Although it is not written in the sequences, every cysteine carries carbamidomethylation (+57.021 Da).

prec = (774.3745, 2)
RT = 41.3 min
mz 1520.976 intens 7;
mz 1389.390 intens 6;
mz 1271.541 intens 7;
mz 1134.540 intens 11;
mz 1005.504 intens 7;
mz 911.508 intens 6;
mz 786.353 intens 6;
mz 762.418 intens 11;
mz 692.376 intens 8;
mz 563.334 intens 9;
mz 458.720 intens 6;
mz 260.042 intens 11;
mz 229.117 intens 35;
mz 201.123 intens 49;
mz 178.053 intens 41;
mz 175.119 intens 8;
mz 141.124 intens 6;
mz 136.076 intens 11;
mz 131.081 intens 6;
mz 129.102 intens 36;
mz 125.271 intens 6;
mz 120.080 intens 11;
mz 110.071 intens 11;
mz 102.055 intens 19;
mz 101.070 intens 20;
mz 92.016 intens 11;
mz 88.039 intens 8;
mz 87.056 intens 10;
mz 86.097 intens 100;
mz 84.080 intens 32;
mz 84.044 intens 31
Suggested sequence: DIANENEAQFQIR
Estimated confidence: confident, 99%
Modifications: none | Formula: C65H102N20O24 | Monoisotopic mass: 1546.7376 Da | Error: -2.0 ppm | Bonds covered: 6 of 12 | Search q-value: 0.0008 | Source protein: AP-1 complex subunit beta-1 (Ap1b1, O35643) | Protein's organism: Mus musculus | Neutral mass: 1546.734 Da | Order taken from the database: D1-I2, A3-N4, N6-E7, A8-Q9, F10-I12
What each peak is:
175.119 → y1
563.334 → y4
762.418 → y6
1005.504 → y8
1134.540 → y9
229.117 → b2
88.039 → a1
201.123 → a2
84.044 → imm E-H2O
86.097 → imm L/I
87.056 → imm N
101.070 → imm Q
102.055 → imm E
120.080 → imm F

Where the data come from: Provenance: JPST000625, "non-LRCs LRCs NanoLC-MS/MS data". The origin of the sample is Mus musculus. Recorded for this sample: material: neural progenitor cells (CD133+CD24–), lateral ganglionic eminence; genotype: Tet-on H2B-GFP transgenic; treatment: doxycycline pulse at E9.5; time: embryonic day 17.5. Cleavage enzyme: trypsin. Instrument of acquisition: Q Exactive.